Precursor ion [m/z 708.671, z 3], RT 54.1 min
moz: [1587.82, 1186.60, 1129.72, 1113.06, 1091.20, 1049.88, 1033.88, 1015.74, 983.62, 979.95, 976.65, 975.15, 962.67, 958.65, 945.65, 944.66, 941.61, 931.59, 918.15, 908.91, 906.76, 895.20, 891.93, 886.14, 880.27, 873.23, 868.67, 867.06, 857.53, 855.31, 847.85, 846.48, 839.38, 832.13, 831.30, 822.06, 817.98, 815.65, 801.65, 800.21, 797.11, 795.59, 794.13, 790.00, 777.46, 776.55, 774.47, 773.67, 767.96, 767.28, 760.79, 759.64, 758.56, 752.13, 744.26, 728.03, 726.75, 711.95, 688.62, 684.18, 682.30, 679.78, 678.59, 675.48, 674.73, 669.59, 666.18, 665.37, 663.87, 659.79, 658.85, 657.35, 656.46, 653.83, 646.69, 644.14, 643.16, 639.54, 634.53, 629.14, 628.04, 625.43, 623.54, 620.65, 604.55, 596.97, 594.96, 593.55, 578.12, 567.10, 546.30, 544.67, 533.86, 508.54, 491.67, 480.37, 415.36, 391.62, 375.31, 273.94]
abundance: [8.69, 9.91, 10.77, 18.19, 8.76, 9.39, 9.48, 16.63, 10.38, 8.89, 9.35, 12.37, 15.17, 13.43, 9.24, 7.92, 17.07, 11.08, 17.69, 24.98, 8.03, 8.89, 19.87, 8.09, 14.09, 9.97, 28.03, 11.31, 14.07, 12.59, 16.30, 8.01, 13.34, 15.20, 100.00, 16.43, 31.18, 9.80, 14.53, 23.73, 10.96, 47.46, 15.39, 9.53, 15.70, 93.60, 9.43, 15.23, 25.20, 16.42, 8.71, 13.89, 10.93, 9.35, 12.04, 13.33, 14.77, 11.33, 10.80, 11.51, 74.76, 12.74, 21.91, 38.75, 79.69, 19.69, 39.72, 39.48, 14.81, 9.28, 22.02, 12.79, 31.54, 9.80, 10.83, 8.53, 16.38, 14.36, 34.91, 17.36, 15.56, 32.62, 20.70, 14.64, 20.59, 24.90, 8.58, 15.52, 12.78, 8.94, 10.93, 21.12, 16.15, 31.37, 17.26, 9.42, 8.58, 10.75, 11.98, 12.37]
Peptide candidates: {"RPLEEAVYGM[Oxidation]DAATNDVTR": "firm"}
Mods: oxidation on M10 | Monoisotopic mass: 2122.9953 Da | Share of listed intensity explained: 28% | Bond coverage: 10 of 18 | Precursor neutral mass: 2122.991 Da | Order not fixed by the main ion series: R1-E5, A6-V7, A13-T14, V17-R19
Peaks accounted for: {"y(3)": 375.31, "b(9) 2+": 508.54, "y(5)": 604.55, "b(5)": 625.43, "b(11) 2+": 639.54, "y(12)-H2O 2+": 656.46, "y(12) 2+": 665.37, "b(12) 2+": 674.73, "y(7)": 776.55, "y(7) isotope": 777.46, "b(7)": 795.59, "b(15) 2+": 817.98, "b(8)-NH3": 941.61, "y(9)-H2O": 944.66, "b(8)": 958.65, "y(9)": 962.67, "b(9)": 1015.74}

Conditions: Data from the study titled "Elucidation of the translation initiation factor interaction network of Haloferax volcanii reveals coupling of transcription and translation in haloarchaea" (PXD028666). The sample derives from Haloferax volcanii. Experimental condition: material: cytoplasmic extract, nickel affinity eluate; extract: His6-tag co-affinity isolation, tryptic digest. Protein digestion was performed with trypsin. Fragmentation by CID; spectra measured on LTQ Orbitrap Velos. Expect fragment mass errors of up to 0.5 m/z.